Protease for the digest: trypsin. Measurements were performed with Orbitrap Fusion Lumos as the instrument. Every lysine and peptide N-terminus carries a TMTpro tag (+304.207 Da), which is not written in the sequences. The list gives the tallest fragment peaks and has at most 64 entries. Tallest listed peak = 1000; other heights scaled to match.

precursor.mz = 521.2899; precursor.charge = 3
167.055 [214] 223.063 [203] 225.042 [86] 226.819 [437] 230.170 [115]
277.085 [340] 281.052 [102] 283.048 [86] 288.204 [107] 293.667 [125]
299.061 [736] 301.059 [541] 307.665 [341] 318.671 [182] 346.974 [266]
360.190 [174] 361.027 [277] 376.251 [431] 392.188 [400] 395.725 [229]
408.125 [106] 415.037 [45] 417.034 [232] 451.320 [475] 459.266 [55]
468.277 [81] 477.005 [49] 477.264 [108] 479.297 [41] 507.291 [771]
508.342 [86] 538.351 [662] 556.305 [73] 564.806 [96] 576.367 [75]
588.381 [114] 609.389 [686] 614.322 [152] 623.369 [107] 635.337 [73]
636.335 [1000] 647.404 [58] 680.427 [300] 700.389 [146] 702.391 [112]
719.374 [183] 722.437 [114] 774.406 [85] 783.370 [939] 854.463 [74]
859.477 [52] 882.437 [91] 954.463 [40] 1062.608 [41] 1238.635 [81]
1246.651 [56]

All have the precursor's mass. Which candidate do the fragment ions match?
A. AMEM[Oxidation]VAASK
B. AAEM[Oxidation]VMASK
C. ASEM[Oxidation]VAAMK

AMEM[Oxidation]VAASK, option A. Match counts for b and y ions: 9 for A, 4 for B and 2 for C.

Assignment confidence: 0.99
Interpreted peaks:
- EM[Oxidation] internal, 277.09
- b1, 376.25
- MEM[Oxidation] internal, 408.13
- y1, 451.32
- a2, 479.30
- b2, 507.29
- y2, 538.35
- y3, 609.39
- b3, 636.34
- y4, 680.43
- b4-64, 719.37
- b4, 783.37
- b5, 882.44